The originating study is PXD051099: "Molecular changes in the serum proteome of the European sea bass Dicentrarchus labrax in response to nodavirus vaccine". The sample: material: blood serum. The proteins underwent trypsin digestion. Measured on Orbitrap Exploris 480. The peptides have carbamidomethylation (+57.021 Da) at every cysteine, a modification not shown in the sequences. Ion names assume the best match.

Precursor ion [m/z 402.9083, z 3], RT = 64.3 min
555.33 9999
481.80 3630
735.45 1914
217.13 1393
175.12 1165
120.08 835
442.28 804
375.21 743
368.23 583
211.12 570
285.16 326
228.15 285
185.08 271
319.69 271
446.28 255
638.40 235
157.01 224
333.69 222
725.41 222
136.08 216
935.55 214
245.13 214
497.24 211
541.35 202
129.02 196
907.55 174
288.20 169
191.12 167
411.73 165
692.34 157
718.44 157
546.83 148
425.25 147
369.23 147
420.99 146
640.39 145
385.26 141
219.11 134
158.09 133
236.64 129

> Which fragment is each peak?
175.12 y1+ +R; 288.20 y2+ +L; 385.26 y3+ +P; 442.28 y4+ +G; 541.35 y5+ +V; 638.40 y6+ +P; 735.45 y7+ +P; 368.23 y7++; 446.28 y8++ +R; 481.80 y9++ +A; 555.33 y10++ +F; 245.13 b2+ +PF; 236.64 b4++ +AR; 285.16 b5++ +P; 333.69 b6++ +P; 411.73 b8++ +VG; 158.09 y1-NH3+; 425.25 y4-NH3+; 217.13 a2+; 191.12 int FA-CO; 219.11 int FA; 228.15 int AR; 375.21 int FAR; 120.08 imm. F

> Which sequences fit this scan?
PFARPPVGPLR (confident, 99%)

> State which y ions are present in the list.
y1, y2, y3, y4, y5, y6, y7, y8, y9 and y10.